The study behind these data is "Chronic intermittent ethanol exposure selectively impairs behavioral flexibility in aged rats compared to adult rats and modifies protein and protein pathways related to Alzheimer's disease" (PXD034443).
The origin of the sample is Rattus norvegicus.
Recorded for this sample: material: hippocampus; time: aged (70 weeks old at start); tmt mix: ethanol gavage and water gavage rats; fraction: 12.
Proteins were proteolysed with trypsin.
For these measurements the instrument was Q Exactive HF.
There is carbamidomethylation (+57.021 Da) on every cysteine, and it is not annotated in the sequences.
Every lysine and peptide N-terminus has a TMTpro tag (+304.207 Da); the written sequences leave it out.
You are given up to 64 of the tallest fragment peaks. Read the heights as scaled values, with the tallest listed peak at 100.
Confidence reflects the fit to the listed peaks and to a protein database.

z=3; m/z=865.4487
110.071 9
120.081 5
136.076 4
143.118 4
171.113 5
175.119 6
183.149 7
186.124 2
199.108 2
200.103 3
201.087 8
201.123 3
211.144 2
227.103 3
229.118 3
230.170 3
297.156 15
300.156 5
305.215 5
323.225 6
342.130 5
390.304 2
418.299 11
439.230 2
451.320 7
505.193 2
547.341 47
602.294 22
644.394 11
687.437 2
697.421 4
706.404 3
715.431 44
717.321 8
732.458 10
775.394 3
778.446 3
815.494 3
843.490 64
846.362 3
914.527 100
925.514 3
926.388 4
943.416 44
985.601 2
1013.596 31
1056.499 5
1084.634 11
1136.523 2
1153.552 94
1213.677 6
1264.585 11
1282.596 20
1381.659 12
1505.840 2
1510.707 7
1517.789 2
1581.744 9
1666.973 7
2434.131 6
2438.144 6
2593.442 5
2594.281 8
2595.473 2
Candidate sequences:
1. IEPAQAVAEVEPLPEDYYTR	confident
Modifications: only the fixed ones
Molecular formula: C111[13C]7H181N25[15N]2O38
Monoisotopic mass: 2593.3236 Da
Precursor error: +0.2 ppm
Bond coverage: 18 of 19
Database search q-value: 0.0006
Protein: Dynactin subunit 4 (Dctn4, Q9QUR2)
Residues: 223-242
Protein's organism: Rattus norvegicus
Observed mass: 2593.324 Da
Residues whose order the peaks leave open: Y18-T19
Fragment matches: b6 = 914.527, y9 = 1153.552, b5 = 843.490, b2 = 547.341, b4 = 715.431, y7 = 943.416, b7 = 1013.596, y4 = 602.294, y10 = 1282.596, int. PAQ = 297.156, y11 = 1381.659, y10-H2O = 1264.585, b3 = 644.394, b8 = 1084.634, b1 = 418.299, y13 = 1581.744, y5 = 717.321, int. AE = 201.087, int. PL-CO = 183.149, y12 = 1510.707, y1 = 175.119, b9 = 1213.677, int. VAE = 300.156, y8 = 1056.499, int. AV = 171.113, int. PED = 342.130, whole tag = 305.215, b4-H2O = 697.421, immonium Y = 136.076, int. AV-CO = 143.118, y7-NH3 = 926.388, y6 = 846.362, a5 = 815.494, int. EV = 229.118, int. EV-CO = 201.123, int. EP = 227.103, int. AQ = 200.103, y9-NH3 = 1136.523, int. PEDY = 505.193, int. PL = 211.144, a4 = 687.437, a1 = 390.304, int. EP-CO = 199.108, a7 = 985.601, y3 = 439.230